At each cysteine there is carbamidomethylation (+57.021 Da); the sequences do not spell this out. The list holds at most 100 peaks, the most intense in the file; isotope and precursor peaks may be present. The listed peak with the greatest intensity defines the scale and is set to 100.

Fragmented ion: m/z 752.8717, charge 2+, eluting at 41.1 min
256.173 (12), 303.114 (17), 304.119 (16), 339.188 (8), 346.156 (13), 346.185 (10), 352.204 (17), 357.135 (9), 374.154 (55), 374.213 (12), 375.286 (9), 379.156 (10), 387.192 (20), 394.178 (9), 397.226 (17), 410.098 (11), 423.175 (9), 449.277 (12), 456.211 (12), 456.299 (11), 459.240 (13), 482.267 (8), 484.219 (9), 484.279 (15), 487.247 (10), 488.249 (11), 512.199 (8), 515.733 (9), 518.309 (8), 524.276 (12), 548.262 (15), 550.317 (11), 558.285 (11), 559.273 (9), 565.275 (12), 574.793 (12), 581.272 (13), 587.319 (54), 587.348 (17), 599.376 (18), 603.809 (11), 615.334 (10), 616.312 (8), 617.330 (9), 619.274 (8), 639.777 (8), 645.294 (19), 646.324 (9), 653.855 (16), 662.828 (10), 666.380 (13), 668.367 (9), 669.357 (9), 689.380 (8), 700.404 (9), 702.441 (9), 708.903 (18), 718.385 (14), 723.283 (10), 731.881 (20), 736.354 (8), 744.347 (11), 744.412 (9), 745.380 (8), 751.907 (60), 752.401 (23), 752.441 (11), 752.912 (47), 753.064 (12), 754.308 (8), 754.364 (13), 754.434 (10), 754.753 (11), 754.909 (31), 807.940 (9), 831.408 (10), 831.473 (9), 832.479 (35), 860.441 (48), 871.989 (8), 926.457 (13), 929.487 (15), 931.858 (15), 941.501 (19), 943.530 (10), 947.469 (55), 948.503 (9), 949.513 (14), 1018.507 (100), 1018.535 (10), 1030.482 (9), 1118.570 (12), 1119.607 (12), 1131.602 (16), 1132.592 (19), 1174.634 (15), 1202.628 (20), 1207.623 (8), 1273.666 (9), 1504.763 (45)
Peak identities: 587.32 is y5; 700.40 is y6; 860.44 is y7; 947.47 is y8; 1018.51 is y9; 1131.60 is y10; 1202.63 is y11; 1273.67 is y12; 303.11 is b3; 374.15 is b4; 346.16 is a4
First choice: ACAALASCLPDSLR
How sure: firm, 99%
Runners-up: none found
Mods: only the fixed ones; Mass error: +7.6 ppm; Share of listed intensity explained: 25%; Cleavages seen: 8 of 13; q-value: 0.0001

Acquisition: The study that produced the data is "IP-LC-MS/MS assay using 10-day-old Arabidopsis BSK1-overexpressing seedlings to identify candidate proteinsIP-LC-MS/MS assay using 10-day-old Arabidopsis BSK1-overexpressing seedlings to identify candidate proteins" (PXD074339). The biological material was derived from Arabidopsis thaliana. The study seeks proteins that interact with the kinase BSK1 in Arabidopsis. Seedling proteins extracted in sucrose/Tris buffer, anti-GFP magnetic bead immunoprecipitation, DTT reduction, iodoacetamide alkylation, trypsin digestion; Easy-nLC 1200 coupled to timsTOF Pro LC-MS/MS. The sample: material: seedlings; time: 10 days; extract: anti-GFP immunoprecipitation. For digestion, trypsin was used. Spectra from timsTOF Pro, fragmentation method CID.